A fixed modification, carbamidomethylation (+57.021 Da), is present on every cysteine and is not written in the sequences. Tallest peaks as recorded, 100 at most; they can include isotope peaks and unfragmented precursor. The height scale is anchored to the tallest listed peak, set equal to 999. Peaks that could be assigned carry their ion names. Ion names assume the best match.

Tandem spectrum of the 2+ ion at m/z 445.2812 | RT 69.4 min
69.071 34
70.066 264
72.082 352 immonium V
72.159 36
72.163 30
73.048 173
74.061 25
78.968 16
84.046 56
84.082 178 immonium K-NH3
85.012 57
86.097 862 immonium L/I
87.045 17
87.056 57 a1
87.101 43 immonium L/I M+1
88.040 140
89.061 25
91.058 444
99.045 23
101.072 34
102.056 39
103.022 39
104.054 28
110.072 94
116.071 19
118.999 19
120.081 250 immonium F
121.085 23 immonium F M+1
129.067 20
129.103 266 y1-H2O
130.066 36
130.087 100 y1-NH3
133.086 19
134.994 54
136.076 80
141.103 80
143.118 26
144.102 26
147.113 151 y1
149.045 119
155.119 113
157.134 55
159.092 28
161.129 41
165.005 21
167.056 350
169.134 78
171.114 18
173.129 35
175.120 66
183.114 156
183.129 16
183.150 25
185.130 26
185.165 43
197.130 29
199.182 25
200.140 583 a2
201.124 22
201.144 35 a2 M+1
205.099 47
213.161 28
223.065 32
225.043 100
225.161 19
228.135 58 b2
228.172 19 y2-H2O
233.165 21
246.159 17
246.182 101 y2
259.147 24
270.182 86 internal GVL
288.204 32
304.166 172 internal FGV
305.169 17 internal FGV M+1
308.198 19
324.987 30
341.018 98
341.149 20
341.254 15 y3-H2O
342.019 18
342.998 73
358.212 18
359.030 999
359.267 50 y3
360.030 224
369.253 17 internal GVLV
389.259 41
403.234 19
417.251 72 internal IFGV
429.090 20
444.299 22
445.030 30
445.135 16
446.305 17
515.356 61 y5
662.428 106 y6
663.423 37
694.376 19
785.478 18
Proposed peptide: NIFGVLVK (very strong)
Mods: none
Chemical formula: C43H72N10O10
Monoisotopic mass: 888.5433 Da
Explained intensity: 41%
Species: Kuenenia stuttgartiensis
Precursor neutral mass: 888.548 Da

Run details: Species listed for the study: Candidatus Kuenenia stuttgartensis and Candidatus Brocadia sapporoensis. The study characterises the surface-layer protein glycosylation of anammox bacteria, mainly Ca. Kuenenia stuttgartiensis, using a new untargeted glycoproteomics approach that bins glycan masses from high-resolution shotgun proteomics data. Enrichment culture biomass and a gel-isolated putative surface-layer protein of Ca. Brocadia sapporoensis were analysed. Sample details: material: enrichment culture biomass. The proteins underwent trypsin digestion. These are HCD spectra acquired on Q Exactive.